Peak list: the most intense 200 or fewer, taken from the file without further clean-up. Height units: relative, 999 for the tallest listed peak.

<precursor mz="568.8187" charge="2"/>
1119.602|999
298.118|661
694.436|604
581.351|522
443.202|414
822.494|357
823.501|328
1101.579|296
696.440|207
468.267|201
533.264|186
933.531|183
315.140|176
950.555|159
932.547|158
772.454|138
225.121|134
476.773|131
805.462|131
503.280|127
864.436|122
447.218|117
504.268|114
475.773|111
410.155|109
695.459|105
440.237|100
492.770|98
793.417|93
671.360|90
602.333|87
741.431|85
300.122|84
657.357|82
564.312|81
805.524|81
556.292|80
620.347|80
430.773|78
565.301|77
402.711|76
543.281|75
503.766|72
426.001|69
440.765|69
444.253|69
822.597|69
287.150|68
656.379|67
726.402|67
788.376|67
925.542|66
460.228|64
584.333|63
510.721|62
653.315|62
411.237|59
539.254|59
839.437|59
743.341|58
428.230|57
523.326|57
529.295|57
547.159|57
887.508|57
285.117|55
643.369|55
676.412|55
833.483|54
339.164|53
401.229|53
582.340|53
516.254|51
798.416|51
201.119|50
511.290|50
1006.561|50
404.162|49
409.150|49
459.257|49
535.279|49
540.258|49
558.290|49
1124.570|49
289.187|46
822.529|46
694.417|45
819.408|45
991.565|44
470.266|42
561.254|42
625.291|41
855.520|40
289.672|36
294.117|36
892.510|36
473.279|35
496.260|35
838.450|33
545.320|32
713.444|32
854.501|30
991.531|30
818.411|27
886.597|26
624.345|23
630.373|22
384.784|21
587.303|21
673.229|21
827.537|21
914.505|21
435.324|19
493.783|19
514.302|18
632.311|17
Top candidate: WQQLLGHVR
Conf.: very strong, 99%
Chemical formula: C52H81N17O12; Calculated mass: 1135.6251 Da; Precursor error: -1.9 ppm; Taxon: Caulobacter vibrioides; Observed mass: 1135.623 Da; Stretches of unproven order: H7-R9
Ions assigned: 298.12 b2-NH3, 694.44 y6, 581.35 y5, 443.20 b3, 822.49 y7, 823.50 y7 iso1, 468.27 y4, 933.53 y8-NH3, 315.14 b2, 950.56 y8, 805.46 y7-NH3, 475.77 y8++, 556.29 b4, 287.15 a2, 726.40 b6, 539.25 b4-NH3

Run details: Organism of origin: Caulobacter vibrioides NA1000. Recorded for this sample: strain: NA1000; medium: PYE. The digesting enzyme was trypsin. Recorded on timsTOF Pro.